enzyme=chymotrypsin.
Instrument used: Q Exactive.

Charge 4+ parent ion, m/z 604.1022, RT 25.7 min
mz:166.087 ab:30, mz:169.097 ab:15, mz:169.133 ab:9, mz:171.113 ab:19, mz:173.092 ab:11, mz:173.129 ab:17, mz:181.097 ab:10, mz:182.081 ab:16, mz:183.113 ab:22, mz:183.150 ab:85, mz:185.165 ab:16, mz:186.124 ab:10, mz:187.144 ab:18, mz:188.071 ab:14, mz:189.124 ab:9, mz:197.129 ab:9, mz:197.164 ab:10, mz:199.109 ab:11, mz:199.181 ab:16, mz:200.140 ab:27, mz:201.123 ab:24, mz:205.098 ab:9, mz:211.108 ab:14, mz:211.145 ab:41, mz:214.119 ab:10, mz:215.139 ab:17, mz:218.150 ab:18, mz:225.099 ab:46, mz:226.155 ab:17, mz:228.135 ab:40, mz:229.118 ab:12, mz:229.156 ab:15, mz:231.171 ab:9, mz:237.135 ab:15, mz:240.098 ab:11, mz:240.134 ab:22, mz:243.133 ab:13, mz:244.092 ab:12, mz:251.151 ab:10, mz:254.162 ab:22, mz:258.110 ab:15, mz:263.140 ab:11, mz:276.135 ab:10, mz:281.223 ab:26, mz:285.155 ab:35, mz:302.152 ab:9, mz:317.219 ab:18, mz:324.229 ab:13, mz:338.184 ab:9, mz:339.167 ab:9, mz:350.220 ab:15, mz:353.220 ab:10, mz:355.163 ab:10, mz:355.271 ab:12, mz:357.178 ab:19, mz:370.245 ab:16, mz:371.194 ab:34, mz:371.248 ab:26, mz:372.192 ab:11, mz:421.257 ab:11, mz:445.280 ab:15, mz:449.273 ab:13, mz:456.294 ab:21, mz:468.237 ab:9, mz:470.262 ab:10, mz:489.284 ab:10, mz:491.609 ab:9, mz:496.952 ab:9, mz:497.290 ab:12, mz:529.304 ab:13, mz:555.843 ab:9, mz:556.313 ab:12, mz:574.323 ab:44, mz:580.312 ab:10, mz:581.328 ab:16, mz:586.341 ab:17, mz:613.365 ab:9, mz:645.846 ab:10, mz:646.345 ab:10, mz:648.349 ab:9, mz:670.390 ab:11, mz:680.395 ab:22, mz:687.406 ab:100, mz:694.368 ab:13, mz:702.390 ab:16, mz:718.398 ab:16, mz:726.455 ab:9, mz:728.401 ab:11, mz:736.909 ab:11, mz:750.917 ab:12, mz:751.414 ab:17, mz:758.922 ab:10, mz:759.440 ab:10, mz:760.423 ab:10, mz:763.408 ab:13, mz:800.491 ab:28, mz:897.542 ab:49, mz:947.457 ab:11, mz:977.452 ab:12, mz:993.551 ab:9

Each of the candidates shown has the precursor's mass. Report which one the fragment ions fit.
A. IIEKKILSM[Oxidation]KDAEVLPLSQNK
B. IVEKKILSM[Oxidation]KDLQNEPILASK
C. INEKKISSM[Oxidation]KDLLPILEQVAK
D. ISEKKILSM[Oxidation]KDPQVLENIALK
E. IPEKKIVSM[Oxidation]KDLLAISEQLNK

Choice C (INEKKISSM[Oxidation]KDLLPILEQVAK). b and y ions with a match: 0 for A, 1 for B, 15 for C, 4 for D and 1 for E.

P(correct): 99%
Peaks accounted for: 218.15 (y2) | 317.22 (y3) | 445.28 (y4) | 574.32 (y5) | 687.41 (y6) | 800.49 (y7) | 897.54 (y8) | 449.27 (y8^2) | 228.14 (b2) | 357.18 (b3) | 613.37 (b5) | 726.46 (b6) | 645.85 (b11^2) | 702.39 (b12^2) | 758.92 (b13^2) | 201.12 (y2-NH3) | 556.31 (y5-H2O) | 670.39 (y6-NH3) | 211.11 (b2-NH3) | 339.17 (b3-H2O) | 200.14 (a2) | 324.23 (internal LLP) | 371.19 (internal LEQ) | 372.19 (internal NEK) | 470.26 (internal LEQV) | 581.33 (internal PILEQ) | 680.40 (internal PILEQV) | 646.35 (b11^2 13C)